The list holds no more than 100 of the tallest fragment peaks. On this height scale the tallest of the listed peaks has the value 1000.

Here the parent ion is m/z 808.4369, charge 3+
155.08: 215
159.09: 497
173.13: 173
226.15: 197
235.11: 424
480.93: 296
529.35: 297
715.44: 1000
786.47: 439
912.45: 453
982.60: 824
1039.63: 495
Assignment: LSEAPKPYPAGSWGPVASVALVAR, 60%
Measured neutral mass: 2422.289 Da
Peaks accounted for: y7 at 715.44; y10 at 982.60; imm W at 159.09; y11 at 1039.63; y8 at 786.47; y5 at 529.35; int. GP at 155.08; int. PK at 226.15; a2 at 173.13

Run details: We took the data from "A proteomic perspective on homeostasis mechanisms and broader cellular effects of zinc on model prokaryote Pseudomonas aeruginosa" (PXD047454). Biological source: Pseudomonas aeruginosa PAO1. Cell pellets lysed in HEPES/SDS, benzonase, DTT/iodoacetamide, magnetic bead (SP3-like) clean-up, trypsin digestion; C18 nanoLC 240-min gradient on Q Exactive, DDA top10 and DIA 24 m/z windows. Sample conditions: material: cells; medium: M9 minimal medium; time: 16 h (mid-log phase). enzyme=trypsin. Instrument for these spectra: Q Exactive.